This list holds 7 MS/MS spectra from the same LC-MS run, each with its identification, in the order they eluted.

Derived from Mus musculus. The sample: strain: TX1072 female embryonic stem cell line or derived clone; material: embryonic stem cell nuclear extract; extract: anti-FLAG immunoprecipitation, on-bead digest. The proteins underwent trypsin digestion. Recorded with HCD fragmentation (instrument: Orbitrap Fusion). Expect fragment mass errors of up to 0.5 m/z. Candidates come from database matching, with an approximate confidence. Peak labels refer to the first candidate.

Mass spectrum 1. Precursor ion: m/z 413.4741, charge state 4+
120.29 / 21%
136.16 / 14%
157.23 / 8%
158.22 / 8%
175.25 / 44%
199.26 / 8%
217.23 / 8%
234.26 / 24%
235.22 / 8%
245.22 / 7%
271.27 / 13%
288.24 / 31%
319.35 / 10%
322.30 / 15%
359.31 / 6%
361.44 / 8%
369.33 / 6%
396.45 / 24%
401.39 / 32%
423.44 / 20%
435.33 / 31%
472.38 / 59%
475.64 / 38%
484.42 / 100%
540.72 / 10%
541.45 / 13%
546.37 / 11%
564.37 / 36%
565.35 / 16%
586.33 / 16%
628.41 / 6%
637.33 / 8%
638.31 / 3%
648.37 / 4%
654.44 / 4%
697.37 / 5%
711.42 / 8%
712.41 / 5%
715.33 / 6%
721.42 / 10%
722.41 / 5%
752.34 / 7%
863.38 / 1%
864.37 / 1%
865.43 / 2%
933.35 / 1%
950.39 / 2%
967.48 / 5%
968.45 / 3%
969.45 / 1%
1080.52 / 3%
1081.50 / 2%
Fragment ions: 157.23 -> y1-H2O | 175.25 -> y1 | 199.26 -> b2-NH3 | 271.27 -> y2-NH3 | 288.24 -> y2 | 401.39 -> y3 | 472.38 -> y4 | 475.64 -> b8-H2O^2 or b8-NH3^2 | 484.42 -> b8^2 | 540.72 -> b9^2 | 950.39 -> b8-NH3 | 967.48 -> b8 | 968.45 -> b8 isotope | 1080.52 -> b9 | 1081.50 -> b9 isotope
Peptide matches:
1. NTDHMRPDIVALLR	99%
Theoretical neutral mass: 1649.8672 Da; Cleavages seen: 6 of 13; Source protein: Unconventional myosin-IXa (Myo9a, Q8C170); Residues: 668-681

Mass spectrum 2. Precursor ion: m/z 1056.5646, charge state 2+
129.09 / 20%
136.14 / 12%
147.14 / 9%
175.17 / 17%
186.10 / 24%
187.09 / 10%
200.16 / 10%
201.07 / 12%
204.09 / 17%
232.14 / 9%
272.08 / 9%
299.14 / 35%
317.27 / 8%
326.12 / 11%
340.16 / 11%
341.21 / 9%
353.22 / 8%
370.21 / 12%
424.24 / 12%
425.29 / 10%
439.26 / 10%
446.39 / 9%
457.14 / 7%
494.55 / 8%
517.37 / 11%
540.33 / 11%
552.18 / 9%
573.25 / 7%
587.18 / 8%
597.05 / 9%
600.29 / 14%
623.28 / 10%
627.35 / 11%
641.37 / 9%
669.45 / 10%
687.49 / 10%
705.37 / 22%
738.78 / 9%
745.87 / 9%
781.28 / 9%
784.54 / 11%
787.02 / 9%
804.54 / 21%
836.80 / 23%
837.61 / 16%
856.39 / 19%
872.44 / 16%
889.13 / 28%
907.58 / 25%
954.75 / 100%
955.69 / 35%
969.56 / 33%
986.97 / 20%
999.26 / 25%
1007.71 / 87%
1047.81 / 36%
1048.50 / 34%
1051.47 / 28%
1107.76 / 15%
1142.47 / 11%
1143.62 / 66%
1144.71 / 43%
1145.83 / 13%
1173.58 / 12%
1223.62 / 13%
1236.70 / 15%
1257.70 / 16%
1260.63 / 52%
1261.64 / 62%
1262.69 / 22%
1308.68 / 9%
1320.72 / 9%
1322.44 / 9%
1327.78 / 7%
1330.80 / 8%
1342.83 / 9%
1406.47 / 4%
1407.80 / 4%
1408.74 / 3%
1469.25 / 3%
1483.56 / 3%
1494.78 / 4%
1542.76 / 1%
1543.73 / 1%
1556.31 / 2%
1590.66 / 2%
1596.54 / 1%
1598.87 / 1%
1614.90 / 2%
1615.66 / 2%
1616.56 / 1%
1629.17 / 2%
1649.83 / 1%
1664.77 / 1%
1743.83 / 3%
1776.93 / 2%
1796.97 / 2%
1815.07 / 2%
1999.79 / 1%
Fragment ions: 129.09 -> y1-H2O | 147.14 -> y1 | 186.10 -> b2 | 204.09 -> y2 | 299.14 -> b3 | 317.27 -> y3 | 353.22 -> b4-NH3 | 370.21 -> b4 | 446.39 -> y4 | 517.37 -> y5 | 600.29 -> y6-H2O | 627.35 -> b6 | 705.37 -> y7 | 804.54 -> y8 | 856.39 -> b8 | 872.44 -> y16^2 | 907.58 -> y17^2 | 969.56 -> b9 | 1047.81 -> parent-H2O^2 | 1143.62 -> y11 | 1144.71 -> y11 isotope | 1308.68 -> b12 | 1407.80 -> b13 | 1408.74 -> b13 isotope | 1494.78 -> b14 | 1649.83 -> b16-NH3 | 1796.97 -> y17-NH3
Peptide matches:
1. NAIAKENDIPLEVSTAELGK	99%
Theoretical neutral mass: 2111.1110 Da; Cleavages seen: 14 of 19; Source protein: FYVE, RhoGEF and PH domain-containing protein 4 (Fgd4, Q91ZT5); Residues: 532-551

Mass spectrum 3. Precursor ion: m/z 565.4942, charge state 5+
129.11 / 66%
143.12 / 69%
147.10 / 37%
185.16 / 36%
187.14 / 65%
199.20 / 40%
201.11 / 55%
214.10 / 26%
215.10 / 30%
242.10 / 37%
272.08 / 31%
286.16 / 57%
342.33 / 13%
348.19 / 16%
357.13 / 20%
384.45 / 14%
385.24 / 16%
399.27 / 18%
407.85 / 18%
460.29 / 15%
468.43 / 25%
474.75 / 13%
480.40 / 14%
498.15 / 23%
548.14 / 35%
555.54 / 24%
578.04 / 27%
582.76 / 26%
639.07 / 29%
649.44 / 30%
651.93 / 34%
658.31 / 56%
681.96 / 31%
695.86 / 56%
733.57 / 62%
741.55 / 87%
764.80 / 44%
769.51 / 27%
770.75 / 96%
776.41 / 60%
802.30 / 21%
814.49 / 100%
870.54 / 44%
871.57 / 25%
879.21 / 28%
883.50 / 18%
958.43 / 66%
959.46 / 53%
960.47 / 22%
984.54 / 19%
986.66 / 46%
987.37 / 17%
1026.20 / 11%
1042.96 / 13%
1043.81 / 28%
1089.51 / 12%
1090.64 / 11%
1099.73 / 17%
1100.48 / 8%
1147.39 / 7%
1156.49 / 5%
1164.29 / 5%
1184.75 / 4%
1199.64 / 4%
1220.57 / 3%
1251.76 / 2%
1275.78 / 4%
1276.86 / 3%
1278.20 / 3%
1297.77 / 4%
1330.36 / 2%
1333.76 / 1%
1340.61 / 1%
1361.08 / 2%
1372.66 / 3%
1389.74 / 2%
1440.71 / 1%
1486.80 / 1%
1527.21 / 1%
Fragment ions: 129.11 -> a2 or y1-H2O | 147.10 -> y1 | 272.08 -> b3 | 348.19 -> y3 | 357.13 -> a4 | 385.24 -> b4 | 460.29 -> y4-NH3 | 480.40 -> b5-H2O | 498.15 -> b5 | 548.14 -> y13^3 | 649.44 -> b12^2 | 658.31 -> y16^3 | 733.57 -> y18^3 | 776.41 -> y19^3 | 879.21 -> y14^2 | 986.66 -> y16^2 | 1042.96 -> y17^2 | 1089.51 -> y9 | 1099.73 -> y18^2 | 1220.57 -> y20^2 | 1275.78 -> y10 | 1297.77 -> b12 | 1330.36 -> b23-H2O^2 | 1372.66 -> y11-NH3 | 1389.74 -> y11
Peptide matches:
1. VGDIIQIISKDDHNWWQGKLENSK	99%
Theoretical neutral mass: 2822.4351 Da; Cleavages seen: 14 of 23; Source protein: Peripheral plasma membrane protein CASK (Cask, O70589); Residues: 642-665

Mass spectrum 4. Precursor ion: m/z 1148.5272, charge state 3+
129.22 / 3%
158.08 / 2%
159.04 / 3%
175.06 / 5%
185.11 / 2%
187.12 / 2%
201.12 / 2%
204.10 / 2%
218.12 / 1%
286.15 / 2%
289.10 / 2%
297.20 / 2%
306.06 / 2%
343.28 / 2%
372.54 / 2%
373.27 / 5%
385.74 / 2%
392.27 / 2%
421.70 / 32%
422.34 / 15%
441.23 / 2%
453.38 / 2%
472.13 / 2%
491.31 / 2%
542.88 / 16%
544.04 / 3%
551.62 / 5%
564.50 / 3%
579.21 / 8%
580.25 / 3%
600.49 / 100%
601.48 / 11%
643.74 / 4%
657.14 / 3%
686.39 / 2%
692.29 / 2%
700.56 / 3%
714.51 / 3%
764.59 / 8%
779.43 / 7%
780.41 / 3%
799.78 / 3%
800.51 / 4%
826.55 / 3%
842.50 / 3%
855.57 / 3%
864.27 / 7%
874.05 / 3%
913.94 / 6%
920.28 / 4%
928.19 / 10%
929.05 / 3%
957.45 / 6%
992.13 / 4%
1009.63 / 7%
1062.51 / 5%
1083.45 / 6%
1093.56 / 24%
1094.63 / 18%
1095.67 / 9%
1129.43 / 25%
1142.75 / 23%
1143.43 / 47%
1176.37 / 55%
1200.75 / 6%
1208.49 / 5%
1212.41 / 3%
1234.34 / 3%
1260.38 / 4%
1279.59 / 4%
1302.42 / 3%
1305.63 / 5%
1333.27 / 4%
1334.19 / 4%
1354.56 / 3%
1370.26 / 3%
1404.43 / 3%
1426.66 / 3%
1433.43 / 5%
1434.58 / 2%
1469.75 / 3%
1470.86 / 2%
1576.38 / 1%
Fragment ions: 175.06 -> y1 | 289.10 -> y2-NH3 | 306.06 -> y2 | 421.70 -> b7^2 | 542.88 -> b9^2 | 579.21 -> y4 | 580.25 -> y4 isotope | 600.49 -> b10^2 | 779.43 -> y6 | 780.41 -> y6 isotope | 842.50 -> b7 | 928.19 -> b16^2 | 1009.63 -> b17^2 | 1093.56 -> y9 | 1094.63 -> y9 isotope | 1142.75 -> parent-H2O^3 | 1176.37 -> b20^2 | 1208.49 -> y10 | 1279.59 -> y11 | 1333.27 -> b23^2 | 1426.66 -> y12 | 1433.43 -> b25^2
Peptide matches:
1. ASQRRQDLEDSLQAQQYFADANEAESWMR	99%
Theoretical neutral mass: 3442.5596 Da; Cleavages seen: 12 of 28; Source protein: Spectrin alpha chain, non-erythrocytic 1 (Sptan1, P16546); Residues: 879-907

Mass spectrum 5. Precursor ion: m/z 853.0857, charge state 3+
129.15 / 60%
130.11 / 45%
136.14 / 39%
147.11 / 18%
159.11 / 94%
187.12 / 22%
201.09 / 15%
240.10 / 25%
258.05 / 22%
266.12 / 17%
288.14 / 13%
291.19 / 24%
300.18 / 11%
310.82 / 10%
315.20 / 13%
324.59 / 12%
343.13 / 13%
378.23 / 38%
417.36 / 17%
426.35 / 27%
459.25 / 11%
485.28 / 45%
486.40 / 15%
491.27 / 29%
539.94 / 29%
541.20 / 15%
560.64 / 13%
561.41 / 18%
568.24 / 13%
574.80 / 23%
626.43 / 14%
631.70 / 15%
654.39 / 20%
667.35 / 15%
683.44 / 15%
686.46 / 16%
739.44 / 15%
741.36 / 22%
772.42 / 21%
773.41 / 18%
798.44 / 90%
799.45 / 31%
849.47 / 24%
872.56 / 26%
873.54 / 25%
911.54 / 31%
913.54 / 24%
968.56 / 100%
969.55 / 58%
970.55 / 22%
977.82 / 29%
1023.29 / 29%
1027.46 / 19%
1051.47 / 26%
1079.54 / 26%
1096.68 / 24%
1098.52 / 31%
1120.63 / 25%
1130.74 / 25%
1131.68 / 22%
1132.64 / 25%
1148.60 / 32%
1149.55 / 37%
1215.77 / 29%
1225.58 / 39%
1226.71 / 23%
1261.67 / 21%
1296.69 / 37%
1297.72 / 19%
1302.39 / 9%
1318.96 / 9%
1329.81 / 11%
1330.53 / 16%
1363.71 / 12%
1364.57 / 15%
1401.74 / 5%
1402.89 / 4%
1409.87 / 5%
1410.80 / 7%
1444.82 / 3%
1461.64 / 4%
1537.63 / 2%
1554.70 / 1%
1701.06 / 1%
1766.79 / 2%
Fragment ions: 129.15 -> y1-H2O | 136.14 -> imm. Y | 147.11 -> y1 | 159.11 -> imm. W | 187.12 -> y2-NH3 | 288.14 -> b2 | 291.19 -> y3 | 378.23 -> y4 | 491.27 -> y5 | 539.94 -> y11-H2O^2 | 574.80 -> b9^2 | 654.39 -> y6 | 741.36 -> y7 | 772.42 -> b6 | 798.44 -> y8 | 799.45 -> y8 isotope | 911.54 -> y9 | 968.56 -> y10 | 969.55 -> y10 isotope | 1079.54 -> y11-NH3 | 1096.68 -> y11 | 1148.60 -> b9 | 1225.58 -> y12 | 1226.71 -> y12 isotope | 1261.67 -> b10 | 1296.69 -> y13 | 1297.72 -> y13 isotope | 1409.87 -> y14 | 1444.82 -> b12-NH3 | 1461.64 -> b12
Peptide matches:
1. WTKEQVCSWLAEQGLGSYLSSGK	99%
Theoretical neutral mass: 2556.2319 Da; Cleavages seen: 15 of 22; Source protein: Liprin-beta-1 (Ppfibp1, Q8C8U0); Residues: 606-628

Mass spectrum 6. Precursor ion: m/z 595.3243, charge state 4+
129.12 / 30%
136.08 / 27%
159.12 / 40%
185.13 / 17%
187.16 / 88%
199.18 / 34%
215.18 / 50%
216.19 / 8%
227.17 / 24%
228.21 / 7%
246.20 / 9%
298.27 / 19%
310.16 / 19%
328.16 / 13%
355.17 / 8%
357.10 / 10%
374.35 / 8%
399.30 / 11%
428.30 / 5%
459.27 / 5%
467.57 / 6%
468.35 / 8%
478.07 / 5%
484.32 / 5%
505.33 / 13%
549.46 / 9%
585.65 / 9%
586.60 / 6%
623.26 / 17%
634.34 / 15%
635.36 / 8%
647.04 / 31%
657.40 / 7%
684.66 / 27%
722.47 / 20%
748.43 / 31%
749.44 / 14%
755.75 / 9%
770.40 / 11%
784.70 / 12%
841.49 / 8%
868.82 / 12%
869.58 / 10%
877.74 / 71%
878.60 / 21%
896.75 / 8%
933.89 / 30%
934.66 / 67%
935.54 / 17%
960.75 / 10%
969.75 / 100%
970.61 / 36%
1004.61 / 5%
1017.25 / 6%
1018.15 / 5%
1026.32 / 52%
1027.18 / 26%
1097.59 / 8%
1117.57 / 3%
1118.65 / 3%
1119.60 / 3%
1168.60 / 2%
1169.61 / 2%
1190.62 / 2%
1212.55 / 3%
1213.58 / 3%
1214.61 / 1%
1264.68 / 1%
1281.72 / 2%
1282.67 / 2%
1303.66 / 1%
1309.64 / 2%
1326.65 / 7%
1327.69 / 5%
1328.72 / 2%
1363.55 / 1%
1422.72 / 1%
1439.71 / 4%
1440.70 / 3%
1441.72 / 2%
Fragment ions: 129.12 -> y1-H2O | 136.08 -> imm. Y | 159.12 -> imm. W | 187.16 -> a2 | 215.18 -> b2 | 246.20 -> y2 | 310.16 -> b3-H2O | 328.16 -> b3 | 374.35 -> y3 | 484.32 -> a5 | 505.33 -> y4 | 549.46 -> y8^2 | 585.65 -> y14^3 | 623.26 -> y15^3 | 634.34 -> y5 | 635.36 -> y5 isotope | 647.04 -> y16^3 | 684.66 -> y17^3 | 748.43 -> y6 | 749.44 -> y6 isotope | 784.70 -> y12^2 | 877.74 -> y14^2 | 933.89 -> y15^2 | 934.66 -> y7 | 935.54 -> y7 isotope | 960.75 -> y16-H2O^2 | 969.75 -> y16^2 | 1017.25 -> y17-H2O^2 | 1026.32 -> y17^2 | 1097.59 -> y8 | 1212.55 -> y9 | 1281.72 -> b12 | 1309.64 -> y10-NH3 | 1326.65 -> y10 | 1327.69 -> y10 isotope | 1439.71 -> y11 | 1440.70 -> y11 isotope
Peptide matches:
1. LTILALGEKLNDYWNEMKVK	99%
Theoretical neutral mass: 2377.2716 Da; Cleavages seen: 16 of 19; Source protein: MORC family CW-type zinc finger protein 3 (Morc3, F7BJB9); Residues: 369-388

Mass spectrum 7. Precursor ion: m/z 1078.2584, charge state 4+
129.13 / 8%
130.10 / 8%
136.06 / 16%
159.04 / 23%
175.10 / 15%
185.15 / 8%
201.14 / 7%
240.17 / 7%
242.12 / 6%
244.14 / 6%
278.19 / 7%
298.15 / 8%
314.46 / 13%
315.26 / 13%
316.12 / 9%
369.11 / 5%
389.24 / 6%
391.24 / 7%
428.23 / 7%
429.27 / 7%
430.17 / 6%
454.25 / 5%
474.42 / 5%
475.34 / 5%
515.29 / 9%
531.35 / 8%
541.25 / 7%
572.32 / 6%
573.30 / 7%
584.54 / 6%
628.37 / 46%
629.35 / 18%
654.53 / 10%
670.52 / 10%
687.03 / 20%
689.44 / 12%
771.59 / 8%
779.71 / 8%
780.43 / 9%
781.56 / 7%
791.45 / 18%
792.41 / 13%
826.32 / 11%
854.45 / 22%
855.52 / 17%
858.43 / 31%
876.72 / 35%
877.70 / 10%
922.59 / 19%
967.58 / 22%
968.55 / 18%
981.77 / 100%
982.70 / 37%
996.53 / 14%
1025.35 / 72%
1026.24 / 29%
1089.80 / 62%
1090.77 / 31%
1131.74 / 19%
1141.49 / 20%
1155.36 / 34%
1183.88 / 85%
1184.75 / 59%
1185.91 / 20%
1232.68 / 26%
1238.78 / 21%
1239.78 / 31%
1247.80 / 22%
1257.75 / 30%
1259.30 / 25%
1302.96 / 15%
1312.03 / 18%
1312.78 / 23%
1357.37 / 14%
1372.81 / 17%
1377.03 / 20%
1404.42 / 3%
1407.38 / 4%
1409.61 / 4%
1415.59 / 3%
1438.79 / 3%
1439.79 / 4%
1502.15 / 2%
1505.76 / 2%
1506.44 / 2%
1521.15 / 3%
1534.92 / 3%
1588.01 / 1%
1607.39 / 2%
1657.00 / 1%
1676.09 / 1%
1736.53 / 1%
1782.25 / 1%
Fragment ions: 136.06 -> imm. Y | 159.04 -> imm. W | 175.10 -> y1 | 391.24 -> y3 | 454.25 -> b4 | 541.25 -> b5 | 654.53 -> b6 | 670.52 -> y11^2 | 687.03 -> b12^2 | 854.45 -> b8 | 876.72 -> y15^2 | 967.58 -> b9 | 981.77 -> y17^2 | 1025.35 -> y18^2 | 1089.80 -> y19^2 | 1131.74 -> b19^2 | 1155.36 -> y20^2 | 1183.88 -> y21^2 | 1238.78 -> y22-H2O^2 | 1247.80 -> y22^2 | 1257.75 -> y32^3 | 1312.03 -> y23^2 | 1372.81 -> b12 | 1377.03 -> y24^2 | 1534.92 -> b27-H2O^2
Peptide matches:
1. IPQDSIAEIYNQWEEQGMESPLPAEDDNAIREHLCIR	98%
Theoretical neutral mass: 4309.0056 Da; Cleavages seen: 18 of 36; Source protein: Nuclear pore complex protein Nup107 (Nup107, Q8BH74); Residues: 716-752